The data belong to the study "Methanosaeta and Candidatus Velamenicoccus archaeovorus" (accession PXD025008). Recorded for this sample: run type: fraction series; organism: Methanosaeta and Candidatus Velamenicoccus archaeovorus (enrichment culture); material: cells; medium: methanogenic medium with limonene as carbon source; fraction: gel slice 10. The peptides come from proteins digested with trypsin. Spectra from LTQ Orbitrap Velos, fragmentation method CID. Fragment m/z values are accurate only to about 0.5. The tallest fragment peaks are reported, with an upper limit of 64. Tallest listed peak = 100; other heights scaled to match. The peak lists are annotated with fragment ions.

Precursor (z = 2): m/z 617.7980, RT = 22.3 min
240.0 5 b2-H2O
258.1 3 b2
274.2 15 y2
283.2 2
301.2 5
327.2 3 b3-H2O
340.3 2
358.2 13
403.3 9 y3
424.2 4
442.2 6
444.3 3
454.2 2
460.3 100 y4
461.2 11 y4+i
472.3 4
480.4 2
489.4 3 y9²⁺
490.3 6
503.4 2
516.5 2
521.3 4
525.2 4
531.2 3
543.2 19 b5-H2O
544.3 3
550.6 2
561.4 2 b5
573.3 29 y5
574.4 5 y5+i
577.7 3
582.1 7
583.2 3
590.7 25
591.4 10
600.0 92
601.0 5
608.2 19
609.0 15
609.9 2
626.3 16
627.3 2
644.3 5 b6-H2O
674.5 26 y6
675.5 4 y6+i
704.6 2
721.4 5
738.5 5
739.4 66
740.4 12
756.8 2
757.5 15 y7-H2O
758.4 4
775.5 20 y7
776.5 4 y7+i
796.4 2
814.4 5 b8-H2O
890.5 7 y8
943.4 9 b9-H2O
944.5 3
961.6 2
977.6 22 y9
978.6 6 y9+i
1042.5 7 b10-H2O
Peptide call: EQSDTTIGEVR - very high, 99%
PTMs: none; Formula: C49H83N15O22; Theoretical neutral mass: 1233.5837 Da; Precursor neutral mass: 1233.581 Da; Order not shown by the fragments: E1-Q2, V10-R11